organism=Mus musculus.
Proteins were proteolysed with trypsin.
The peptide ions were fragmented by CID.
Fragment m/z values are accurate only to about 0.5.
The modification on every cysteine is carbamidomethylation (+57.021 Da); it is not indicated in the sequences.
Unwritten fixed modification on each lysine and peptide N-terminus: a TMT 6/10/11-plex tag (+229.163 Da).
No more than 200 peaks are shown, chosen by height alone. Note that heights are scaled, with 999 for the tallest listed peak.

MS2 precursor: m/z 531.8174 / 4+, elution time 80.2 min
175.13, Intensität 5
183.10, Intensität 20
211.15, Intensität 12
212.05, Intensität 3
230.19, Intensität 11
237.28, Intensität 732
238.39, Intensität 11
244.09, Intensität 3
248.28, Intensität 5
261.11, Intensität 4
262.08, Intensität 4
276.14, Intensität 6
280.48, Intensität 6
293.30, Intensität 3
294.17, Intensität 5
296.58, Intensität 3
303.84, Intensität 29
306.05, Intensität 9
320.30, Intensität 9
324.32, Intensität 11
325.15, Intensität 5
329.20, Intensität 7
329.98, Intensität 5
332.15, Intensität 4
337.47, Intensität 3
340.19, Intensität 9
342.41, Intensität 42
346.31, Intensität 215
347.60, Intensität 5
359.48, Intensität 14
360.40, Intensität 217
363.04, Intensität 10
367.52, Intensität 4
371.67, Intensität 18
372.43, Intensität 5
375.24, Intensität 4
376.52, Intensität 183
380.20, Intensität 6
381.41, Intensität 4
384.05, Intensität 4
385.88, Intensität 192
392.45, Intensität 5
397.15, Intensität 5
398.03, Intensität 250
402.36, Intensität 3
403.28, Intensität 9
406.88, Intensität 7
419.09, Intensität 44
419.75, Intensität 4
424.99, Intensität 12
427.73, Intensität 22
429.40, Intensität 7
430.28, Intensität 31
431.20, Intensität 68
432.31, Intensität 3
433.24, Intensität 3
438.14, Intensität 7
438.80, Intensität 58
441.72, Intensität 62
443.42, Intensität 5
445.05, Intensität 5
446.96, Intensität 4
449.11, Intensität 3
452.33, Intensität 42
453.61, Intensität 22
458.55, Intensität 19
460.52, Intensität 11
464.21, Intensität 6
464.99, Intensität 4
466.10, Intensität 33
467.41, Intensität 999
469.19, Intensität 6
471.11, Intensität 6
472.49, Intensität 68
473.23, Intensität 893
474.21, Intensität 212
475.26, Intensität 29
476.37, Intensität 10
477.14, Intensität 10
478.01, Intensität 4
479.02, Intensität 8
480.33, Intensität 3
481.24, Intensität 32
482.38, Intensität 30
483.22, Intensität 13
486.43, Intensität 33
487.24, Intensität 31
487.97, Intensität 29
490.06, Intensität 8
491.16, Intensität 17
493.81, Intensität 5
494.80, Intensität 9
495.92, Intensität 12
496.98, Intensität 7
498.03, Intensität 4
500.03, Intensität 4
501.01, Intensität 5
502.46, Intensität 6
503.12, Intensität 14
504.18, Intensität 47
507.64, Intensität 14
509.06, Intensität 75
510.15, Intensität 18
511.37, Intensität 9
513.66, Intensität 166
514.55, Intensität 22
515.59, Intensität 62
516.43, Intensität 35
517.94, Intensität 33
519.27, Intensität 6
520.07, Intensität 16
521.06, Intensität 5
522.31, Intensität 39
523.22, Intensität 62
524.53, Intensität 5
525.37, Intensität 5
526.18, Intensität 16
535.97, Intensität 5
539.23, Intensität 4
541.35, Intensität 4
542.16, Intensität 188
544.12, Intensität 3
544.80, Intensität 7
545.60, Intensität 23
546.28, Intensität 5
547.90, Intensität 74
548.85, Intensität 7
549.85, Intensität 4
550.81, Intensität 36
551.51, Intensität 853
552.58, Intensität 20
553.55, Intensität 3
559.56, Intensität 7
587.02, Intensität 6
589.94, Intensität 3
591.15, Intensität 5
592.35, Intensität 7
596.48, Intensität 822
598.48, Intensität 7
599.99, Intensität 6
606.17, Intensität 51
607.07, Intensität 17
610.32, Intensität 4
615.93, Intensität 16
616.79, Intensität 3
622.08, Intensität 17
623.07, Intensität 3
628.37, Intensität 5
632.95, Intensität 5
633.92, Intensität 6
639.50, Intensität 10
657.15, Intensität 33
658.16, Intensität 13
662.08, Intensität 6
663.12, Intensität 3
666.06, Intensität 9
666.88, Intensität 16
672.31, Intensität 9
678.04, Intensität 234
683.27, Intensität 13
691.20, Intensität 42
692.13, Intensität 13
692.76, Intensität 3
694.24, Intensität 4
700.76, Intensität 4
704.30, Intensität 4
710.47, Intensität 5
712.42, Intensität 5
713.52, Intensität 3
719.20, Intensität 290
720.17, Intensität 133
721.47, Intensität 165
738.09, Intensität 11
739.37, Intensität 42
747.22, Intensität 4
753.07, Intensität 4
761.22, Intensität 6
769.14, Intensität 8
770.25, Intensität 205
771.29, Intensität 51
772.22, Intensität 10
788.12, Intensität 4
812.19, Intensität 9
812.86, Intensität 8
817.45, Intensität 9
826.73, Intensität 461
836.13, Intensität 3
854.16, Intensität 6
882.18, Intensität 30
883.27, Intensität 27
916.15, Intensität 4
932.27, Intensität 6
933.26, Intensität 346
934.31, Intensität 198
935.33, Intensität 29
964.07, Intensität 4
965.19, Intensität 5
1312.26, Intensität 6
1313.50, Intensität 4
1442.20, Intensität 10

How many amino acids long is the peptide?
15 amino acid residues.

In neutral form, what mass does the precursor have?
Computed: 2123.240 Da. Method: (m/z − 1.00728) × 4.

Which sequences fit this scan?
LINSLYPPGQEPIPK - very high

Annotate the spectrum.
237.28 = y2²⁺, 385.88 = b5²⁺, 467.41 = b6²⁺, 473.23 = y2, 474.21 = y2 13C, 515.59 = b7²⁺, 542.16 = a3, 547.90 = y8²⁺, 596.48 = y9²⁺, 678.04 = y10²⁺, 721.47 = b11²⁺, 770.25 = b5 or b12²⁺, 826.73 = b13²⁺, 933.26 = b6, 934.31 = b6 13C

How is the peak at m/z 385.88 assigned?
m/z: 385.88 | Ion: b5²⁺ | Description: the first 5 residues (LINSL), charge 2+

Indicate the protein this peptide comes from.
Transgelin-3 (Tagln3, Q9R1Q8), residues 65 to 79; it is shared, with other genes numbering 1.

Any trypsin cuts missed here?
No missed cleavages.

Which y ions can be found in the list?
y2, y8, y9 and y10.